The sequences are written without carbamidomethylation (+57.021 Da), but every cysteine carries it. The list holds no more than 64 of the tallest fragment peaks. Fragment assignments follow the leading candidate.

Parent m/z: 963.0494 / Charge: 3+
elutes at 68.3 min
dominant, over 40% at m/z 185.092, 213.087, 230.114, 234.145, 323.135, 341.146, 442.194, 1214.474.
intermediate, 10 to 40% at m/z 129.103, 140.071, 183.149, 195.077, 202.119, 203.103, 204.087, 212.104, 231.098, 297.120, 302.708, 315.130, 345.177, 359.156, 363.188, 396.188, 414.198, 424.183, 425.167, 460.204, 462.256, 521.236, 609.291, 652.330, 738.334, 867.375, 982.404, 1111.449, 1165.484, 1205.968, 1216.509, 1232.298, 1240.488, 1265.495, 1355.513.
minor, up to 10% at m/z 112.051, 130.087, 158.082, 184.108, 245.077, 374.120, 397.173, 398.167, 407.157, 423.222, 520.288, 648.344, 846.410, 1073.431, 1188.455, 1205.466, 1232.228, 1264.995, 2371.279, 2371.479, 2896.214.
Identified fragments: 234.145: y2 +SK | 363.188: y3 +E | 462.256: y4 +V | 609.291: y5 +M(ox) | 738.334: y6 +E | 867.375: y7 +E | 982.404: y8 +D | 1111.449: y9 +E | 1240.488: y10 +E | 1355.513: y11 +D | 1214.474: y20^2 | 1264.995: y21^2 +T | 231.098: b2 +ET | 359.156: b3 +Q | 460.204: b4 +T | 129.103: y1-18 | 130.087: y1-17 | 345.177: y3-18 | 1165.484: y20-98^2 | 1205.466: y20-18^2 | 1205.968: y20-17^2 | 213.087: b2-18 | 341.146: b3-18 | 442.194: b4-18 | 652.330: b6-18 | 203.103: a2 | 202.119: int TQ-28 | 212.104: int TQ-18 | 230.114: int TQ | 245.077: int ED | 374.120: int EED | 520.288: int PLATH | 648.344: int PLATHQ | 1265.495: y21^2 M+1
Rank 1: ETQTPLATHQS(ph)EEDEEDEEM(ox)VESK (leaning, 70%); else ETQTPLAT(ph)HQSEEDEEDEEM(ox)VESK (doubtful, 30%)
Same sequence; the site is what is uncertain.
Source protein: Cytoplasmic dynein 1 intermediate chain 1 (DYNC1I1, O14576) | Protein positions: 169-192 | Taxon: Homo sapiens | Neutral mass: 2886.126 Da

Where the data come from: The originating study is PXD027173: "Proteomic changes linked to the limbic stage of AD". Sampled organism(s): Homo sapiens. The sample was digested using trypsin. The instrument was Q Exactive HF, and the fragmentation method was HCD.